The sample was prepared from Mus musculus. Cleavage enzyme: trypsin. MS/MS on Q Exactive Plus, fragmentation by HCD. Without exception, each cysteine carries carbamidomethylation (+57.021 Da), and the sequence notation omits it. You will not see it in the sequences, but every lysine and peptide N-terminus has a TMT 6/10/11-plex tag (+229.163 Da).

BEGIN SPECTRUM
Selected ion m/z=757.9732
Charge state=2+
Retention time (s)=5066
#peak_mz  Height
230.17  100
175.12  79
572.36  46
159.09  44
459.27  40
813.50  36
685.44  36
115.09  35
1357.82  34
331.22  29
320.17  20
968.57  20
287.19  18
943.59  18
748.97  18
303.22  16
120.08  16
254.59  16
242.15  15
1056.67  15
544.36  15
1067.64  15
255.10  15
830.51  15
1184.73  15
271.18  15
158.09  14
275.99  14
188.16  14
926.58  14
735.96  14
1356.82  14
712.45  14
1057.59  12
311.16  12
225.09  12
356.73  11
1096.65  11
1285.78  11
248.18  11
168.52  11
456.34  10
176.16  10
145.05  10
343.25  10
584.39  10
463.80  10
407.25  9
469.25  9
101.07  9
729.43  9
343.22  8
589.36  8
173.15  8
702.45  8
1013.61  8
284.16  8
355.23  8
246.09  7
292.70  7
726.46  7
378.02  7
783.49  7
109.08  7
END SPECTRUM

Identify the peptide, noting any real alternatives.
1. TQLIQLSTLLR (confidence 99%)

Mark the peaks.
101.07: imm. Q, 158.09: y1-NH3, 175.12: y1, 230.17: intact tag, 242.15: int(QL), 271.18: y2-NH3, 303.22: a1, 331.22: b1, 355.23: int(QLI), 459.27: b2, 544.36: a3, 572.36: b3, 589.36: y5, 685.44: b4, 702.45: y6, 748.97: precursor-H2O++, 813.50: b5, 830.51: y7, 926.58: b6, 943.59: y8, 1013.61: b7, 1056.67: y9, 1096.65: b8-H2O, 1184.73: y10